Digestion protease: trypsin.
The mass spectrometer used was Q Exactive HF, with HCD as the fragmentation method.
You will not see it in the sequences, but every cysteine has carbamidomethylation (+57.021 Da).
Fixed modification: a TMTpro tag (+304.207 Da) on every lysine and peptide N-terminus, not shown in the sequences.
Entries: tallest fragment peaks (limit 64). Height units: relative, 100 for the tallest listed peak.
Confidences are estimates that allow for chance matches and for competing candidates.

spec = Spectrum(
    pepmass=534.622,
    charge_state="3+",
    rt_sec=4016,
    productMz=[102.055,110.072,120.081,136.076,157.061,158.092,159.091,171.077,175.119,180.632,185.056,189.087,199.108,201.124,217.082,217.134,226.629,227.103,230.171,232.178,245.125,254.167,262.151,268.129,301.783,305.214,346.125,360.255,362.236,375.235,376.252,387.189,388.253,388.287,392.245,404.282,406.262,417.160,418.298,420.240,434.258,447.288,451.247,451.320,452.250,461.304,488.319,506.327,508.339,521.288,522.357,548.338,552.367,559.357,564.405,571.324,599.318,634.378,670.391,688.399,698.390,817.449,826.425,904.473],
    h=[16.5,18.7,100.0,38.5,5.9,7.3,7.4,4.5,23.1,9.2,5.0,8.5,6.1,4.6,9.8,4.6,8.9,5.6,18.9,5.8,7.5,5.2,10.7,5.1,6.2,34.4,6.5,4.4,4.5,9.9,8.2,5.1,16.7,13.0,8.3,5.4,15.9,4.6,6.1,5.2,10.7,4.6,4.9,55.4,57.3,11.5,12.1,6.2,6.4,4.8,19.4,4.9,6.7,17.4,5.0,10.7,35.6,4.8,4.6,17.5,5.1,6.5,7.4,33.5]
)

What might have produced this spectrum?
- M[+15.9949]FVSEEALLSR - near certain, 99%

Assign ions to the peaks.
ion	m/z
imm. F	120.081
b1	452.250
b2	599.318
cleaved tag	305.214
y8	904.473
y1	175.119
y6	688.399
y5	559.357
imm. E	102.055
y4	488.319
a2	571.324
y2	262.151
y3	375.235
internal SE	217.082
internal SE-CO	189.087
y2-NH3	245.125
y1-NH3	158.092
internal SEE	346.125
y7	817.449
b3	698.390
internal LS	201.124
a3	670.391
internal SEEA	417.160

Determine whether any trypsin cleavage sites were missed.
Zero.